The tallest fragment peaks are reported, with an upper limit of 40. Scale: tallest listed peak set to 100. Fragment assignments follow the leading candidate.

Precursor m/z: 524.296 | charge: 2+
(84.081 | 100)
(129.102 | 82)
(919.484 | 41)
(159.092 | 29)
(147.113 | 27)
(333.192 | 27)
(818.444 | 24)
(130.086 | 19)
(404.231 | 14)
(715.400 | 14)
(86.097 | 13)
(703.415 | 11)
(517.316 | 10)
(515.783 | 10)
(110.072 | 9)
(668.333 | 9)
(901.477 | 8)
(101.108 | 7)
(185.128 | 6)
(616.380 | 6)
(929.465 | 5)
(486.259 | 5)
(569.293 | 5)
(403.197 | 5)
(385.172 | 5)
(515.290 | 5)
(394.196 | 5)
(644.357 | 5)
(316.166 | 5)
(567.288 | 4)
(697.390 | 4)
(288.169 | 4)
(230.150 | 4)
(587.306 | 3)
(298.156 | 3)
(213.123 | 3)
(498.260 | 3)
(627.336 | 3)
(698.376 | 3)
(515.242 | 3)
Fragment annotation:
m/z 147.113: y(1)
m/z 333.192: y(2)
m/z 404.231: y(3)
m/z 517.316: y(4)
m/z 616.380: y(5)
m/z 703.415: y(6)
m/z 818.444: y(7)
m/z 919.484: y(8)
m/z 230.150: b(2)
m/z 644.357: b(6)
m/z 715.400: b(7)
m/z 901.477: b(8)
m/z 129.102: y(1)-H2O
m/z 130.086: y(1)-NH3
m/z 316.166: y(2)-NH3
m/z 213.123: b(2)-NH3
m/z 627.336: b(6)-NH3
m/z 697.390: b(7)-H2O
m/z 698.376: b(7)-NH3
m/z 101.108: a(1)
m/z 515.290: precursor-H2O^2+
m/z 515.783: precursor-NH3^2+
m/z 185.128: int. LA
m/z 84.081: imm. K-NH3
m/z 86.097: imm. L/I
m/z 159.092: imm. W
Putative peptide: KTDSVLAWK (0.99)
Modifications: none; Formula: C48H78N12O14; Monoisotopic mass: 1046.5760 Da; Explained intensity: 87%; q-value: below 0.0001; From protein: CAP-Gly domain-containing protein (SMACR_02414, A0A8S8ZE01); Species: Sordaria macrospora; Neutral mass: 1046.577 Da

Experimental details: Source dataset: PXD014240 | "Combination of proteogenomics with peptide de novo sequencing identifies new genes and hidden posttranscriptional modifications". Taxon: Sordaria macrospora. The sample: strain: R19027 (wild type); genotype: wild type; genome: PRJNA391581; material: mycelium; time: 7 days; medium: BMM liquid medium; method: trypsin digestion, pH 8. Protease for the digest: trypsin.